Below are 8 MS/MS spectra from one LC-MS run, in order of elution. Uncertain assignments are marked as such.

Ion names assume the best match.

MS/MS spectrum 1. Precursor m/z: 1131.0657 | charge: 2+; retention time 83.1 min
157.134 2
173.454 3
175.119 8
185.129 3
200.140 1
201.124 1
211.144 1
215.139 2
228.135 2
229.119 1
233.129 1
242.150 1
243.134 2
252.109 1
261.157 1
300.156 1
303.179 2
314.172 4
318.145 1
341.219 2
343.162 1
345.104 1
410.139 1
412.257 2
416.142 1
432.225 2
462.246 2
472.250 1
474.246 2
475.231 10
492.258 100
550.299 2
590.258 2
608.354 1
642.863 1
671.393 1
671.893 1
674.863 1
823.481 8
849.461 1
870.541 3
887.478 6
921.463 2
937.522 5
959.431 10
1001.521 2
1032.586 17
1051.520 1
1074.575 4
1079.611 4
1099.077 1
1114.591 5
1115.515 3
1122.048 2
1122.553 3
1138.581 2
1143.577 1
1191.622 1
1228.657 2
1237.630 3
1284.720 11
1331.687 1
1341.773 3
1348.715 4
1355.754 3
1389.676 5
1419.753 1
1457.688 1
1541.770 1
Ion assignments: 492.26: y4; 1284.72: y12-64; 475.23: y4-17; 175.12: y1; 823.48: y8-64; 887.48: y8; 937.52: y9-64; 1348.72: y12; 314.17: b3; 1074.58: y10-64; 1355.75: y13-64; 185.13: b2; 1122.55: precursor-17^2+; 1001.52: y9; 243.13: int IE; 157.13: a2; 462.25: int PLHN; 1138.58: y10; 474.25: y4-18; 228.14: int NL; 215.14: int IE-28; 1099.08: precursor-64^2+; 642.86: y12-64^2+; 345.10: int NN[+0.9840]D; 416.14: int ANN[+0.9840]D; 674.86: y12^2+; 201.12: int DL-28; 1419.75: y13; 211.14: int PL; 200.14: int NL-28; 229.12: int DL; 1331.69: y12-17; 252.11: int HN; 300.16: int DLA
Top hit: AIEANN[+0.9840]DLAPLHNPANLM[+15.9949]GIR
Probability correct: 30%
Not ruled out: AIEAN[+0.9840]NDLAPLHNPANLM[+15.9949]GIR 25%; AIEANNDLAPLHNPANLM[+15.9949]GIR selected as M+1 20%

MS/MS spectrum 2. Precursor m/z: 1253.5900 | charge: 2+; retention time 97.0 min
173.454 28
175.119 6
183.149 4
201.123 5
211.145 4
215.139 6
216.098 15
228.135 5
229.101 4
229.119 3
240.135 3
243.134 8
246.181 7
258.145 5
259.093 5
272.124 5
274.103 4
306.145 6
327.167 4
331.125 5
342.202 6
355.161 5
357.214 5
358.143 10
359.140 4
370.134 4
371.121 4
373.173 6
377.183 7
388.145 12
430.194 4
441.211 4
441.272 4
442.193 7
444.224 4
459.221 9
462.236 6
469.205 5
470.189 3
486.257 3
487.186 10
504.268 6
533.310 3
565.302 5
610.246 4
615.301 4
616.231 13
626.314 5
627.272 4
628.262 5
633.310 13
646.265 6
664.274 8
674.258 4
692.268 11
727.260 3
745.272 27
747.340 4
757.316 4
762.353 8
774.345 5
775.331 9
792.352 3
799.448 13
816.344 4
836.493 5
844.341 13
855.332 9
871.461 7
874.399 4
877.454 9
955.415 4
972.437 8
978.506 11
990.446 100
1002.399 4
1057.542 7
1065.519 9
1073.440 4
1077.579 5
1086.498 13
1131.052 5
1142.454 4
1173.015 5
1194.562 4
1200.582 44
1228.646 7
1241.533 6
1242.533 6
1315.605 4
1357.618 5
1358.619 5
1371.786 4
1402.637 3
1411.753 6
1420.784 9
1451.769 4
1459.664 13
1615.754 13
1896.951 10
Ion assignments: 990.45: y8; 1200.58: y10; 745.27: int PMEEEE; 216.10: b2; 1459.66: y13; 633.31: y5; 1615.75: y15; 1086.50: y9-17; 616.23: int PMEEE; 388.15: b4; 358.14: int PME; 487.19: int PMEE; 775.33: b8-17; 762.35: y6; 972.44: y8-18; 246.18: y2; 373.17: int TN[+0.9840]GV; 306.15: int TGF; 504.27: y4; 331.13: b3; 357.21: y3-18; 628.26: b7-17; 258.15: int GVT; 469.21: b5-18; 259.09: int EE; 774.35: b8-18; 272.12: int N[+0.9840]GV; 201.12: int VT; 1315.61: y11; 370.13: b4-18; 874.40: b9-17; 371.12: b4-17; 211.15: int PI; 615.30: y5-18; 183.15: int PI-28; 627.27: b7-18; 229.10: int PM; 274.10: int TN[+0.9840]G; 792.35: b8; 486.26: y4-18; 229.12: int EV; 240.14: int GVT-18; 1402.64: y12; 470.19: b5-17
Top hit: NTN[+0.9840]GVTGFVGVGSDPIPMEEEEVK
Probability correct: 99%
Modified residues: deamidation on N3
Error: +2.9 ppm
Matched intensity: 55%
Bond coverage: 14 of 23

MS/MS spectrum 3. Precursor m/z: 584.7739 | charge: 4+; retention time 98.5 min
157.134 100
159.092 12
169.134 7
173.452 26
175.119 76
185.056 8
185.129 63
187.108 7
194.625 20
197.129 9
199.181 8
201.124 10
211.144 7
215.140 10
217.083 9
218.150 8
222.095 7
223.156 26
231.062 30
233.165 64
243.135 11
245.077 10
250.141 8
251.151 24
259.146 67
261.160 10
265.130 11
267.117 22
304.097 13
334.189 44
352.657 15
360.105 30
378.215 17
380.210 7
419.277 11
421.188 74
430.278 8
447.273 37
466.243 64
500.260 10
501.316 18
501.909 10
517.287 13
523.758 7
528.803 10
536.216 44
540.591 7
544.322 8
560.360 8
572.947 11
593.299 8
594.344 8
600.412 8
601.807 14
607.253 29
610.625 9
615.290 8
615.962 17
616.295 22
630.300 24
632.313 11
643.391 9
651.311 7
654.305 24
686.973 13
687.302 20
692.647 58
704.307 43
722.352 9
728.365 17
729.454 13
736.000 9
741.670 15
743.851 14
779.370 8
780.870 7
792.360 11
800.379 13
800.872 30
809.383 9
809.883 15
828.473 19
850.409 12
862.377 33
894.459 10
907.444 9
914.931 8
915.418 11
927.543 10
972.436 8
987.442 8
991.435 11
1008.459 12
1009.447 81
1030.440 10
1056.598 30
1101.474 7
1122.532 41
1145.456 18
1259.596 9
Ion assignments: 175.12: y1; 259.15: y4^2+; 233.17: a2; 466.24: y7^2+; 692.65: y16^3+; 360.11: int N[+0.9840]DE; 800.87: y12-17^2+; 654.31: y15^3+; 616.30: y14^3+ iso1; 194.63: y3^2+; 615.96: y14^3+; 728.37: y6-17; 741.67: y17^3+; 809.88: y12^2+ iso1; 601.81: y9^2+; 743.85: y11-17^2+; 800.38: y12-18^2+; 517.29: y4; 850.41: y13-17^2+; 159.09: immonium W; 572.95: y13^3+; 632.31: y5; 261.16: b2; 500.26: y4-17; 501.91: y11^3+; 809.38: y12^2+; 250.14: y4-18^2+; 615.29: y5-17; 914.93: y14-17^2+; 593.30: y9-17^2+; 779.37: precursor^3+; 972.44: y15-17^2+; 523.76: y8^2+
Top hit: LFN[+0.9840]DEVNWDRDWLDEGRR
Probability correct: 55%
Not ruled out: LFNDEVN[+0.9840]WDRDWLDEGRR 35%; LFNDEVNWDRDWLDEGRR selected as M+1 5%

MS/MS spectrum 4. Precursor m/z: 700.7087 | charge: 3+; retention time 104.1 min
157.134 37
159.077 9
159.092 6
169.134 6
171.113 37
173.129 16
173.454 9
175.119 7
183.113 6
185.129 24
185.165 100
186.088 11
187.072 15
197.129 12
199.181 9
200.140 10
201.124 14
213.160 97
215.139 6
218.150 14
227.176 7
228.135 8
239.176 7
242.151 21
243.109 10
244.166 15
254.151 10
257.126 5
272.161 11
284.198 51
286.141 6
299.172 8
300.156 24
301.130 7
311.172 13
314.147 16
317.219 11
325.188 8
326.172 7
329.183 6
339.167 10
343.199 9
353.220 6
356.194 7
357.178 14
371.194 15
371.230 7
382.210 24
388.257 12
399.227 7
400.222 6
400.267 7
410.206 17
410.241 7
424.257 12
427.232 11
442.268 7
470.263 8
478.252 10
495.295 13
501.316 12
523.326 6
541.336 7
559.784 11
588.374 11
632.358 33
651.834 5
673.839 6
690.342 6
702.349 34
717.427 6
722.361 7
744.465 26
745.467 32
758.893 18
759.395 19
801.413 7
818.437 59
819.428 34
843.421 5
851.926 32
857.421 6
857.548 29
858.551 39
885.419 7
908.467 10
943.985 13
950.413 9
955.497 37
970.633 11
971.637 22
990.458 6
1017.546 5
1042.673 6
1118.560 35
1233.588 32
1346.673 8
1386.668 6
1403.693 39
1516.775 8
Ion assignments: 185.17: a2; 213.16: b2; 818.44: y6; 284.20: b3; 1403.69: y11; 171.11: int IG; 955.50: y7; 157.13: int LA-28; 1118.56: y8; 702.35: y11^2+; 632.36: y5; 851.93: y14^2+; 1233.59: y9; 185.13: int LA; 300.16: int IGE; 242.15: int AIG; 759.40: y12^2+ iso1; 758.89: y12^2+; 187.07: int GE; 244.17: y2; 371.19: int AIGE; 357.18: int GEIG; 943.99: y16^2+; 501.32: y4; 559.78: y8^2+; 908.47: y15^2+; 478.25: y7^2+; 159.08: int GE-28; 1516.78: y12; 1346.67: y10; 400.27: y3; 399.23: int IGLD; 301.13: int YH; 801.41: y6-17; 286.14: int GLD; 159.09: immonium W; 673.84: y10^2+; 1386.67: y11-17
Top hit: VLAIGEIGLDYHWMTRPK selected as M+1
Probability correct: 99%
Modified residues: none
Matched intensity: 57%
Bond coverage: 14 of 17

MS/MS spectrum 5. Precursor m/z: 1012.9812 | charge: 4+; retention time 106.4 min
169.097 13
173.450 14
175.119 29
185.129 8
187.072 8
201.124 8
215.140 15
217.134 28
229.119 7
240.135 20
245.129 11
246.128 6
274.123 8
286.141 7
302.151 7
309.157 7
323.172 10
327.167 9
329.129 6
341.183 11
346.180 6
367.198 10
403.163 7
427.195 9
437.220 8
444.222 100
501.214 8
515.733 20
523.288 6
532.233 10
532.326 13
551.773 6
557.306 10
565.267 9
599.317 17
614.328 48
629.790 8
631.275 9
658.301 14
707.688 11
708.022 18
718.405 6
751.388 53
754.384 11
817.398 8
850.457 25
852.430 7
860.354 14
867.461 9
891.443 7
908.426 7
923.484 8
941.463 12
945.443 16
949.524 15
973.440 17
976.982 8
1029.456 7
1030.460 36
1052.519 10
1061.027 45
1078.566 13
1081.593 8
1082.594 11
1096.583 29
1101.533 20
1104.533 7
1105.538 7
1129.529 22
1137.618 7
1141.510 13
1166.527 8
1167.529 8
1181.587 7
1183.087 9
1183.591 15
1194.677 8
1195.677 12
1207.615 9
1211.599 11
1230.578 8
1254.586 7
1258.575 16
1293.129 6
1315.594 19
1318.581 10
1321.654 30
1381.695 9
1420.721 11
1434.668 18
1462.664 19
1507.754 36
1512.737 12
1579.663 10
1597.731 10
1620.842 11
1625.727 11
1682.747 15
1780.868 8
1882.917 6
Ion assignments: 444.22: y4; 751.39: y7; 614.33: y6; 1061.03: y20^2+; 1507.75: y14; 1030.46: b10; 1321.65: y12; 175.12: y1; 217.13: int PF-28; 850.46: y8; 1129.53: b11; 1101.53: a11; 515.73: b10^2+; 240.14: int PAA; 1315.59: b13; 1462.66: b14; 708.02: y20^3+ iso1; 1434.67: a14; 973.44: b9; 1258.58: b12; 945.44: a9; 1682.75: b16; 1183.59: y22^2+ iso1; 949.52: y9; 860.35: b8; 658.30: b13^2+; 169.10: int PA; 1078.57: y10; 941.46: y17^2+; 341.18: int PAAT; 245.13: int PF; 1211.60: y23^2+; 1420.72: y13; 754.38: y14^2+; 1620.84: y15; 1625.73: b15; 707.69: y20^3+; 1597.73: a15; 1052.52: y20-17^2+; 532.23: b5; 557.31: y5; 427.20: y4-17; 1207.62: y11; 565.27: b11^2+; 1183.09: y22^2+; 187.07: int EG; 976.98: y18^2+; 274.12: int C[+57.0215]I; 201.12: int IS; 629.79: b12^2+; 1780.87: y16; 1230.58: a12; 501.21: int PAATC[+57.0215]; 302.15: int GPF; 229.12: int VE; 286.14: int GVE; 329.13: int PAC[+57.0215]; 246.13: int C[+57.0215]I-28; 1293.13: y24^2+
Top hit: SC[+57.0215]GARPAC[+57.0215]IGVEGFYGPFPAATC[+57.0215]ISVNEEVVHGIPGDR selected as M+2
Probability correct: 99%
Modified residues: carbamidomethylation on C2, carbamidomethylation on C8 and carbamidomethylation on C23
Matched intensity: 73%
Bond coverage: 27 of 37

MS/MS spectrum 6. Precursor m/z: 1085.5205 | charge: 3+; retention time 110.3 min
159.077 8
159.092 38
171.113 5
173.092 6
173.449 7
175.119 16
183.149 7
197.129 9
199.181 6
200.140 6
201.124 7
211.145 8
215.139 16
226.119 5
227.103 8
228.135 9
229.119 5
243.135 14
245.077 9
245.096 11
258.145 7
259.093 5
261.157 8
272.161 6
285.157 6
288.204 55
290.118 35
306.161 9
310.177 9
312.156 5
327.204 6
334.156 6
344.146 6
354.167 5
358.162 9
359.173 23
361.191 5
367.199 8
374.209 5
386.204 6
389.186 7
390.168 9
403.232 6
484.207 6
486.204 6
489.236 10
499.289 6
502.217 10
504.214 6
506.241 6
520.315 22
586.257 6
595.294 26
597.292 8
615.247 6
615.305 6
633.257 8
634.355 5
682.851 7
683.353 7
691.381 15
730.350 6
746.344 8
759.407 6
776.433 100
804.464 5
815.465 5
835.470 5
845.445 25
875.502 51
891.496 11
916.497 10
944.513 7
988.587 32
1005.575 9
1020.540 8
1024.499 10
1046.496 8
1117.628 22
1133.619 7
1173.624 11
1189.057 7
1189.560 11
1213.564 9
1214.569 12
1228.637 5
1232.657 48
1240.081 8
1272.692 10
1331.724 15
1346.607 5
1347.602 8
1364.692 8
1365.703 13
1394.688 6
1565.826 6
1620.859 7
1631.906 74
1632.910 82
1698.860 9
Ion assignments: 159.09: immonium W; 595.29: y5; 359.17: b3; 1365.70: b12 iso1; 1189.56: y20^2+; 1240.08: y21^2+; 367.20: y3; 1364.69: b12; 173.09: b2; 1394.69: y12; 506.24: b4
Top hit: TAWFVGITPEYVTAC[+57.0215]YIGRDDN[+0.9840]KPMYGK selected as M+1
Probability correct: 55%
Not ruled out: TAWFVGITPEYVTAC[+57.0215]YIGRDDNKPMYGK selected as M+2 15%

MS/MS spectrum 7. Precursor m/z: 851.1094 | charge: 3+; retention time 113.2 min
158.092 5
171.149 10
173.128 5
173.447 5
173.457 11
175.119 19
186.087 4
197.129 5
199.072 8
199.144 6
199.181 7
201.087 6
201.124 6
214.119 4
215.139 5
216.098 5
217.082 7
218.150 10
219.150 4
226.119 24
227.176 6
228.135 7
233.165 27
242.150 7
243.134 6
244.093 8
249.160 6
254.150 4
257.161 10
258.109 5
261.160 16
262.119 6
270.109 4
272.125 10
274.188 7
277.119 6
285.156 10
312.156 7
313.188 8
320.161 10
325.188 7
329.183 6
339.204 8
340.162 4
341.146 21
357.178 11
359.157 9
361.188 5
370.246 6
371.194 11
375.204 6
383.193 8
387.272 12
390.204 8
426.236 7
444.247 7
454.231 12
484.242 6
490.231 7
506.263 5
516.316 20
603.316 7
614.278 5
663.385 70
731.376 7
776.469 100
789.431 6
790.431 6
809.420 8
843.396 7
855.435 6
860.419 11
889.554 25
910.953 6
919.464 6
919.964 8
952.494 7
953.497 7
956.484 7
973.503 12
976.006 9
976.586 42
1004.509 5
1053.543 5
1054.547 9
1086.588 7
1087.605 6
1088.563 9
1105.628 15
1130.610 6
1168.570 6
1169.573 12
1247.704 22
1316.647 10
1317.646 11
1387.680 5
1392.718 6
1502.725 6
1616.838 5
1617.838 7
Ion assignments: 233.17: a2; 261.16: b2; 218.15: y2; 1088.56: y19^2+; 976.01: y17^2+; 919.96: y16^2+ iso1; 919.46: y16^2+; 329.18: y3-18; 855.44: y15^2+; 1130.61: y10; 201.12: y2-17; 1392.72: y12; 375.20: b3; 910.95: y16-17^2+
Top hit: IFNPQIQSMVFDRLGLSQEEAK selected as M+1
Probability correct: 90%
Modified residues: none
Matched intensity: 12%
Bond coverage: 8 of 21

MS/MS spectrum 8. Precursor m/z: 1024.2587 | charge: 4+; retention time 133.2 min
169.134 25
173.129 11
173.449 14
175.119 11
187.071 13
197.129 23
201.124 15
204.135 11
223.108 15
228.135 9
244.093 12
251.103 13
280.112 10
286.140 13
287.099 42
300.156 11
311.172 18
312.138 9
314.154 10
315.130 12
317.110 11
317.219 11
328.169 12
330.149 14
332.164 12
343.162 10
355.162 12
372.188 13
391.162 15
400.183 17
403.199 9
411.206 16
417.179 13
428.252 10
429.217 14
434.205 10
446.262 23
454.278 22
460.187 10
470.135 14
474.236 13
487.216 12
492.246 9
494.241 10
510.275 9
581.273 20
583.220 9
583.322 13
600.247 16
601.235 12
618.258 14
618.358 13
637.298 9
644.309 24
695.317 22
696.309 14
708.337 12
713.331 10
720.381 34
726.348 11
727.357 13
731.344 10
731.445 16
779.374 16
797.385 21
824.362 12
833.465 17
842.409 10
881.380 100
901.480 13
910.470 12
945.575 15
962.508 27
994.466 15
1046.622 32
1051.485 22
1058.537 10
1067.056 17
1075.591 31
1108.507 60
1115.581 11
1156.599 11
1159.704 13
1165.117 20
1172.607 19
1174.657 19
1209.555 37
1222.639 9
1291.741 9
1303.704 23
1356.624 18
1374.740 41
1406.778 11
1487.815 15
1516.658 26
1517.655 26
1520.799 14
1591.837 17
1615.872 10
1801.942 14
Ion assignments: 287.10: b3; 1374.74: y12; 720.38: y6; 1075.59: y9; 962.51: y8; 644.31: int PMTSLN; 1303.70: y11; 454.28: y4; 1165.12: y21^2+; 1174.66: y10; 311.17: int NPV; 400.18: b4; 1067.06: y19^2+; 833.47: y7; 600.25: b6-18; 391.16: int FQD; 1487.82: y13; 429.22: int PVMT; 330.15: int PMT; 1801.94: y16; 618.26: b6; 417.18: int PMTS; 583.32: y5; 901.48: y16^2+; 372.19: a4; 286.14: int VGE; 601.24: b6-17; 487.22: b5; 328.17: int PVM; 315.13: int GEQ; 332.16: int ISM; 1156.60: y21-17^2+; 317.22: y3; 204.14: y2; 300.16: int AEV; 713.33: b7-18; 314.15: int ISM-18; 343.16: int NDI; 1058.54: y19-17^2+; 731.34: b7; 1615.87: y14; 312.14: int PMT-18
Top hit: GNDISMIFQDPMTSLNPVMTVGEQIAEVIEIHEHIGK selected as M+1
Probability correct: 65%
Not ruled out: GNDISMIFQDPMTSLN[+0.9840]PVMTVGEQIAEVIEIHEHIGK 30%

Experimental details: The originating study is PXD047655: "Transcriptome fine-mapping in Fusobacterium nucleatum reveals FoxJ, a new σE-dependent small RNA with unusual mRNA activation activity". Material from Fusobacterium nucleatum subsp. nucleatum ATCC 23726 was analysed. Conditions of this sample: strain: ATCC 23726; material: cells; genome: NZ_CP028109.1. Protein digestion was performed with trypsin. Peptides were fragmented with HCD and the spectra were recorded on Orbitrap Fusion.